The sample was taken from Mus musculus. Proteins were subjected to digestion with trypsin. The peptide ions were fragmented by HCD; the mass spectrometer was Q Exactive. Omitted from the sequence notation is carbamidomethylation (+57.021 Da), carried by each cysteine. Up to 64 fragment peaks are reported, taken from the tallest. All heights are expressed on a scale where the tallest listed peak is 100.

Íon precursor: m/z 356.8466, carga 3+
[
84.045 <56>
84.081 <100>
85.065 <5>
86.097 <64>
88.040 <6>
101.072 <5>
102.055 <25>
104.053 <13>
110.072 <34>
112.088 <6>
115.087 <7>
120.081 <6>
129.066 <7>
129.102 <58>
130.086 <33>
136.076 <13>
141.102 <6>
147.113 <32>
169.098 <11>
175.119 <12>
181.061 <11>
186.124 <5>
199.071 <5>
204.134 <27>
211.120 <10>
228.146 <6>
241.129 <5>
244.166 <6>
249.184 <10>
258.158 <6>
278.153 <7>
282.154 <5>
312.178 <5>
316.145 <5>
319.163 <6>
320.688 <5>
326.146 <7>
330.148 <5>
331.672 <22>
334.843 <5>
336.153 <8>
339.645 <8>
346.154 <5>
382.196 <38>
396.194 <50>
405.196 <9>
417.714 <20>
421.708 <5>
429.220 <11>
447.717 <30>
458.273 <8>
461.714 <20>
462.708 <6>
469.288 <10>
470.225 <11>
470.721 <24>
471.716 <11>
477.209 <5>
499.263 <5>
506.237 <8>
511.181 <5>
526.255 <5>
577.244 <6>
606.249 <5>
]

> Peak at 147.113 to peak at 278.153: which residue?
The step is 131.040; methionine (M) has residue mass 131.040 and matches it.

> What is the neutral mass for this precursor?
Computed: 1067.518 Da. Method: (m/z − 1.00728) × 3.

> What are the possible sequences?
ARYDREMK [confident]

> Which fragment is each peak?
K-NH3 immonium 84.081
y1-H2O 129.102
E-H2O immonium 84.045
b6 2+ 396.194
y1-NH3 130.086
y1 147.113
E immonium 102.055
b5 2+ 331.672
b7 2+ 461.714
M immonium 104.053
Y immonium 136.076
b2-NH3 211.120
b4 506.237
y2 278.153
D immonium 88.040
R-NH3 immonium 112.088
b2 228.146
y4 2+ 282.154

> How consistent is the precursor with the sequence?
By calculation the m/z is 356.8467, which means an error of -0.2 ppm.